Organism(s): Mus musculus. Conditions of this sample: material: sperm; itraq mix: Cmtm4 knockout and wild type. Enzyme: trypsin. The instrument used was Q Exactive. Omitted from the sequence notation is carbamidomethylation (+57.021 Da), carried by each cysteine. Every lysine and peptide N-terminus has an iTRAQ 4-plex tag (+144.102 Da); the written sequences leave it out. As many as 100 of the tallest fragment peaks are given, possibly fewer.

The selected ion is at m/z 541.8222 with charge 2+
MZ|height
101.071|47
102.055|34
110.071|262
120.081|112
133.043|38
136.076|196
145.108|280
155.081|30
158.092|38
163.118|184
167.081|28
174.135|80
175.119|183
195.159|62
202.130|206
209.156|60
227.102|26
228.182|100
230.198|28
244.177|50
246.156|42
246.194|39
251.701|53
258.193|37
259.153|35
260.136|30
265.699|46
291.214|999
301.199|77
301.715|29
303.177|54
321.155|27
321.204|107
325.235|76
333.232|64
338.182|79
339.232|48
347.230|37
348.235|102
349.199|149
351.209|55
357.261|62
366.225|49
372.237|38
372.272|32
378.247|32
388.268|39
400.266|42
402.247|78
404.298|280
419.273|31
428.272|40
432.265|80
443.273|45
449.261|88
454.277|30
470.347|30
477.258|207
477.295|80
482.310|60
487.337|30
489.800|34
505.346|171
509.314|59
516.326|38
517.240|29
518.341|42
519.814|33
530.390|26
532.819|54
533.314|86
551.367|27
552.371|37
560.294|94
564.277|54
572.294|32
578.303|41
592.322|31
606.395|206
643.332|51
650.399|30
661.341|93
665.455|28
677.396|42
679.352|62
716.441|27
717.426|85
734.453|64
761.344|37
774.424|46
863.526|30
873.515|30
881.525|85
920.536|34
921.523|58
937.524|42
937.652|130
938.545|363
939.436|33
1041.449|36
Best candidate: GFQTTIK - 90%
Modified residues: only the fixed ones; Elemental formula: C44[13C]6H83N11[15N]2O13; Theoretical neutral mass: 1081.6375 Da; Matched intensity: 46%; Cleavages seen: 6 of 6; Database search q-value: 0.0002; Observed mass: 1081.630 Da; Residues whose order the peaks leave open: none
Explained peaks: 291.21 -> y1 | 404.30 -> y2 | 505.35 -> y3 | 606.40 -> y4 | 734.45 -> y5 | 881.53 -> y6 | 202.13 -> b1 | 349.20 -> b2 | 477.26 -> b3 | 578.30 -> b4 | 679.35 -> b5 | 487.34 -> y3-H2O | 716.44 -> y5-H2O | 717.43 -> y5-NH3 | 560.29 -> b4-H2O | 661.34 -> b5-H2O | 774.42 -> b6-H2O | 174.14 -> a1 | 321.20 -> a2 | 449.26 -> a3 | 532.82 -> precursor-H2O++ | 533.31 -> precursor-NH3++ | 101.07 -> imm. Q | 120.08 -> imm. F | 145.11 -> tag ion